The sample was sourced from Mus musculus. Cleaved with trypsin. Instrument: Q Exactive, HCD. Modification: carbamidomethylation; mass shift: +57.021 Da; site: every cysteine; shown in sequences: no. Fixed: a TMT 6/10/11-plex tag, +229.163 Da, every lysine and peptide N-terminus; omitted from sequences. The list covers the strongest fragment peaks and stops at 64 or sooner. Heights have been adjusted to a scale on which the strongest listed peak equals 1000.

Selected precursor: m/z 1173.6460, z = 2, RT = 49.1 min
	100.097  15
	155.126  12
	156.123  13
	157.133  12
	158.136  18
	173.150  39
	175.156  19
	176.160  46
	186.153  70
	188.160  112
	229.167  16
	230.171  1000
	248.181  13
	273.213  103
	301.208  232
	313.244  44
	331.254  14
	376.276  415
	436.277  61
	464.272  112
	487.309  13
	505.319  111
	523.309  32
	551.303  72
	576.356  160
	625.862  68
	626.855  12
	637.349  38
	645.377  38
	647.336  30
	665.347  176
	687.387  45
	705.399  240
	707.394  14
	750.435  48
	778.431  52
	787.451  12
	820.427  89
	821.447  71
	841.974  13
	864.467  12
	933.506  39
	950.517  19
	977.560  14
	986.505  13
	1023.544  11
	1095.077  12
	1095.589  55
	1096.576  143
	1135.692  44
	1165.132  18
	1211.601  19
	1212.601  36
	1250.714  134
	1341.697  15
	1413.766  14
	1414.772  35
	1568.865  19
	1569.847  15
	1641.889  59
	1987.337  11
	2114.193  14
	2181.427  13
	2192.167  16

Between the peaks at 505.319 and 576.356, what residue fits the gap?
gap=71.037; residue=alanine (A); residue mass=71.037

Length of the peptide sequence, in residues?
14 residues.

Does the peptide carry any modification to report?
No reportable modification.

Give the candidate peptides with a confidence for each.
AYSNIKDYIDEAEK
Conf.: 0.99

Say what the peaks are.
[(230.171, "whole tag"), (273.213, "a1"), (301.208, "b1"), (376.276, "y1"), (436.277, "a2"), (464.272, "b2"), (487.309, "y2-H2O"), (505.319, "y2"), (523.309, "a3"), (551.303, "b3"), (576.356, "y3"), (625.862, "b7^2+"), (637.349, "a4"), (647.336, "b4-H2O"), (665.347, "b4"), (687.387, "y4-H2O"), (705.399, "y4"), (707.394, "b8^2+"), (750.435, "a5"), (778.431, "b5"), (820.427, "y5"), (821.447, "b10^2+"), (933.506, "y6"), (1023.544, "y13^2+"), (1096.576, "y7"), (1135.692, "b6"), (1165.132, "p-NH3^2+"), (1211.601, "y8"), (1250.714, "b7"), (1568.865, "y9"), (1641.889, "b10")]

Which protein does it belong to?
Laminin subunit alpha-2 (Lama2, Q60675), residues 1923 to 1936.

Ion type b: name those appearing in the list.
b1, b2, b3, b4, b5, b6, b7, b8 and b10.